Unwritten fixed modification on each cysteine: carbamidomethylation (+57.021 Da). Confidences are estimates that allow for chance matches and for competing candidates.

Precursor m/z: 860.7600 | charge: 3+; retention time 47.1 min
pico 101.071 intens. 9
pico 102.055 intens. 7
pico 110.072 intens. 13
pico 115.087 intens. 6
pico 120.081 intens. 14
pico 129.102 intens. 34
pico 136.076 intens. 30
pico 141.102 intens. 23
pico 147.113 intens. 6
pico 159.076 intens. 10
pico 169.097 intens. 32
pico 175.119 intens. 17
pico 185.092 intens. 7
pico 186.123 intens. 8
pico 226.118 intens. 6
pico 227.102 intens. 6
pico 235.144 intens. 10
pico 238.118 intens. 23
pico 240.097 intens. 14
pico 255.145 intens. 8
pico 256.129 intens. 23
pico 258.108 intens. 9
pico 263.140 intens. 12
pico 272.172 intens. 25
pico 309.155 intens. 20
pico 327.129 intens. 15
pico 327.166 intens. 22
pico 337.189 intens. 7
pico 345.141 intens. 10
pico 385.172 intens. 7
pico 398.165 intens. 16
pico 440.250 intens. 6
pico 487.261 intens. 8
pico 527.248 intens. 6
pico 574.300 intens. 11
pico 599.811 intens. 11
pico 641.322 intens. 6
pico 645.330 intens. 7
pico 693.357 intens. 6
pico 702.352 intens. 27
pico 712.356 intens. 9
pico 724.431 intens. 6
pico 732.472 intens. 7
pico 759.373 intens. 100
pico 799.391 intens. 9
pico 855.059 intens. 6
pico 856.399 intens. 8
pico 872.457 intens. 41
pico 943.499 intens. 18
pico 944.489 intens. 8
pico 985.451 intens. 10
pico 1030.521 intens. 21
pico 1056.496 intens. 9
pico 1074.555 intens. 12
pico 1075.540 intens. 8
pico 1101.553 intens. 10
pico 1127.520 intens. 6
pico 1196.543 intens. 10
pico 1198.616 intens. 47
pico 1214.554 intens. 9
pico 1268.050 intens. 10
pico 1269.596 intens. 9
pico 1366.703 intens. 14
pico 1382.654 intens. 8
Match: (+42.01)-ASGSAGKPTGEAASPAPASAIGGASSQPR
Probability: 99%
Other possibilities: none found
Elemental formula: C106H174N34O41
Calculated mass: 2579.2576 Da
Explained intensity: 73%
Species: Homo sapiens
Order not fixed by the main ion series: A1-G3, A5-T9, G10-E11, P15-A16, S26-Q27
Peak identities:
101.07 Q immonium
102.06 E immonium
141.10 internal PA-CO
159.08 internal SA
169.10 internal PA
175.12 y1+
185.09 internal SP
186.12 internal GK
226.12 internal QP
238.12 internal PTG-H2O
240.10 b3-H2O+
255.15 y2-NH3+
256.13 internal PTG
258.11 b3+
272.17 y2+
327.13 b4-H2O+
327.17 internal AASP
337.19 internal PAPA
345.14 b4+
385.17 internal PTGE
398.17 b5-H2O+
440.25 internal PASAI
487.26 y4+
527.25 internal PTGEAA
574.30 y5+
599.81 y13++
645.33 y6+
702.35 y7+
759.37 y8+
799.39 b9+
872.46 y9+
943.50 y10+
985.45 b11+
1030.52 y11+
1056.50 b12+
1101.55 y12+
1127.52 b13+
1196.54 b14-H2O+
1198.62 y13+
1214.55 b14+
1366.70 y15+
1382.65 b16+

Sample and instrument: Sample species: Homo sapiens. Cleaved with trypsin. Dissociation method: HCD.